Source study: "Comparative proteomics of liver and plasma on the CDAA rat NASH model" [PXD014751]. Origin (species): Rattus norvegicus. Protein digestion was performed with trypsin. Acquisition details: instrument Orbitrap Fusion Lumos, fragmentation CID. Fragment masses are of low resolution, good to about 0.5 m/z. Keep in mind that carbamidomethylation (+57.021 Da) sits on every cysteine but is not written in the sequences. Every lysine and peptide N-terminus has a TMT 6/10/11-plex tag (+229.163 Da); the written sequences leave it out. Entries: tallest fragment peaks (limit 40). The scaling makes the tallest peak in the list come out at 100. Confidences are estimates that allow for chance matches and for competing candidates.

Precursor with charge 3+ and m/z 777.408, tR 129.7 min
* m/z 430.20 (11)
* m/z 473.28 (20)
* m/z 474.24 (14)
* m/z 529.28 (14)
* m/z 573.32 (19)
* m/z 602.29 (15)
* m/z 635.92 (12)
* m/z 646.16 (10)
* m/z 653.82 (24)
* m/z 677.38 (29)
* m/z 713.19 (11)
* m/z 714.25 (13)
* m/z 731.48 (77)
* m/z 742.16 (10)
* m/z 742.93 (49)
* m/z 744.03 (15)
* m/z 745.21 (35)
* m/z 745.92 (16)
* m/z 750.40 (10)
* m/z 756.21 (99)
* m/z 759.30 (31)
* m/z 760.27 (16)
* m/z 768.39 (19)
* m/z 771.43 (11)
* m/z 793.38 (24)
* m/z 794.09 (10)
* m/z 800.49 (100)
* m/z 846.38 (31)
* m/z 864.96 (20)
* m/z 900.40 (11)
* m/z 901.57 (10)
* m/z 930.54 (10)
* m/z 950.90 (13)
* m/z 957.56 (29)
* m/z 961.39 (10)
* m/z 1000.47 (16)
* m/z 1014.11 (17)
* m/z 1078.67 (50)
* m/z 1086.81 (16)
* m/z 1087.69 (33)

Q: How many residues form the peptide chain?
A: 19 amino acid residues.

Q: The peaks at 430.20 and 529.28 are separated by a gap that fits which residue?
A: A difference of 99.08 is observed; it matches valine (V), residue mass 99.07.

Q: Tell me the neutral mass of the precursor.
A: Mass (neutral) 2329.202 Da, computed as (m/z − 1.00728) × 3.

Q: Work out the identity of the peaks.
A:
y5: 602.29
y6 +E: 731.48
y7 +D: 846.38
y8 +D: 961.39
y14^2+: 793.38
y17^2+ +VSE: 950.90
y18^2+ +V: 1000.47
b2 +TV: 430.20
b3 +V: 529.28
b5 +SE: 745.21
b7 +AN: 930.54
b12^2+: 742.93
b13^2+ +D: 800.49
b14^2+ +E: 864.96
b15^2+ +A: 900.40
b16^2+ +N: 957.56
b17^2+ +L: 1014.11
b18^2+ +E: 1078.67
y6-NH3: 714.25
precursor-H2O^3+: 771.43

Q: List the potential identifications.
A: TVVSEANLARVDDEANLER, probability 0.99

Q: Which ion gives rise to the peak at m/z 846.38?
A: The identity of the m/z 846.38 peak is y7: the last 7 residues (DEANLER), charge 1+.

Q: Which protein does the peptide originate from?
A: All-trans-retinol dehydrogenase [NAD(+)] ADH4 (Adh4, Q64563), residues 155 to 173.

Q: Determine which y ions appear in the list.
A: y5, y6, y7, y8, y14, y17 and y18.